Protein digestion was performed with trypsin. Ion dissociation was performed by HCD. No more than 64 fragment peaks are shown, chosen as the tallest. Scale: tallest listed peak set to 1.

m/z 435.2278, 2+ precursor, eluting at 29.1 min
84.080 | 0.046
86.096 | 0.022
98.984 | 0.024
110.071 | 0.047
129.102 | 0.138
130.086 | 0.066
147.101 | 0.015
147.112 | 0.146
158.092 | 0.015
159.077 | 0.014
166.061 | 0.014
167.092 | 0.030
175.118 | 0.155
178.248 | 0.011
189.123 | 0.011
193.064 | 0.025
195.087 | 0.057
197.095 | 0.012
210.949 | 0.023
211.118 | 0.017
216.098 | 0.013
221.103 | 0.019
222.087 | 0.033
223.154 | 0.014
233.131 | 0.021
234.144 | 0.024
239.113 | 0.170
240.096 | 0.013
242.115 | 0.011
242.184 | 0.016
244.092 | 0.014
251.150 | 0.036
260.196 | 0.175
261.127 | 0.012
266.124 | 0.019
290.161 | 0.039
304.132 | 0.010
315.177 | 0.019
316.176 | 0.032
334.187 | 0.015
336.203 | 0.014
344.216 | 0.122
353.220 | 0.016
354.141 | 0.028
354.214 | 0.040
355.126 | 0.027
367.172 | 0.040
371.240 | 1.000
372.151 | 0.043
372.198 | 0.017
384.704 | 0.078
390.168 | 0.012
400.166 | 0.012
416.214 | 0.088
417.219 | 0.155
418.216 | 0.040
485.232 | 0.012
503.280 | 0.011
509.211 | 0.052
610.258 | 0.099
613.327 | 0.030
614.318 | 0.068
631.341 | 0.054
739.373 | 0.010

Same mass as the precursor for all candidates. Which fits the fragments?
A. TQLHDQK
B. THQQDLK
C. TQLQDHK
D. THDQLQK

B, peptide THQQDLK.

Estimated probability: 98%
Peak identities: immonium K-NH3 = 84.080 | immonium L/I = 86.096 | immonium H = 110.071 | y1-H2O = 129.102 | y1-NH3 = 130.086 | y1 = 147.112 | a2 = 211.118 | b2-H2O = 221.103 | b2 = 239.113 | y2-H2O = 242.184 | y2 = 260.196 | y5++ = 316.176 | b3 = 367.172 | int. QQD = 372.151 | y6++ = 384.704 | int. QQDL = 485.232 | y4 = 503.280 | int. HQQD = 509.211 | b5 = 610.258 | y5-H2O = 613.327 | y5-NH3 = 614.318 | y5 = 631.341